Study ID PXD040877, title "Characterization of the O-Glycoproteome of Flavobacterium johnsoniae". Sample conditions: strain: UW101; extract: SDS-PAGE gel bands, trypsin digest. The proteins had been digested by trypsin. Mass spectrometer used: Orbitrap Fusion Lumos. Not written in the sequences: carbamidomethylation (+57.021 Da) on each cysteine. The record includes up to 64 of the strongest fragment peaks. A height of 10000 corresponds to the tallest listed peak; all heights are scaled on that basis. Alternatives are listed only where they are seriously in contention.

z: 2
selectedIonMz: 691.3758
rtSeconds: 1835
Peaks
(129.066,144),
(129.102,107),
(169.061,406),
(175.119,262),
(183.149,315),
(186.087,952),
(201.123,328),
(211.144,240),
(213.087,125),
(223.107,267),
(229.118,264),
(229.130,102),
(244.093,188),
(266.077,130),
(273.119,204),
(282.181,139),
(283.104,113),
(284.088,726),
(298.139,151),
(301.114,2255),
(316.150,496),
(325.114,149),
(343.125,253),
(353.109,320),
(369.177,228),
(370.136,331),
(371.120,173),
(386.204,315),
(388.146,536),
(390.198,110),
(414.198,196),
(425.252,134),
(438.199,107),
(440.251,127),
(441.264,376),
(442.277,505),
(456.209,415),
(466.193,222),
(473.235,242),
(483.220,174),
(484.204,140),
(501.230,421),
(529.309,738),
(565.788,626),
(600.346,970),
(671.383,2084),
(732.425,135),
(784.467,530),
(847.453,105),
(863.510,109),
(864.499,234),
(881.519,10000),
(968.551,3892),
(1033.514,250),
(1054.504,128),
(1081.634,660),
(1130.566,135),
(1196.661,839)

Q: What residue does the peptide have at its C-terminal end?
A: Residue: arginine (R).

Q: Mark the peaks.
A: {"y1+ +R": 175.119, "y4+ +PVA": 442.277, "y5+ +S": 529.309, "y6+ +A": 600.346, "y7+ +A": 671.383, "y8+ +I": 784.467, "y9+ +P": 881.519, "y9++": 441.264, "y10+ +S": 968.551, "y11+ +L": 1081.634, "y12+ +D": 1196.661, "b2+ +GQ": 186.087, "b3+ +D": 301.114, "b4+ +L": 414.198, "b5+ +S": 501.230, "y2-NH3+": 229.130, "y4-NH3+": 425.252, "y9-H2O+": 863.510, "y9-NH3+": 864.499, "b2-NH3+": 169.061, "b3-H2O+": 283.104, "b3-NH3+": 284.088, "b5-H2O+": 483.220, "b5-NH3+": 484.204, "a3+": 273.119, "a4+": 386.204, "a5+": 473.235, "internal PI-CO": 183.149, "internal LS": 201.123, "internal PI": 211.144, "internal DL": 229.118, "internal QD": 244.093, "internal PIA": 282.181, "internal DLS-H2O": 298.139, "internal DLS": 316.150, "internal PIAAS": 440.251}

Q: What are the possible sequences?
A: GQDLSPIAASPVAR 99%

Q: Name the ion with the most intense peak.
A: The signal at m/z 881.519 corresponds to y9+, namely the last 9 residues (PIAASPVAR), charge 1+.

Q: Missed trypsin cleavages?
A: None were missed.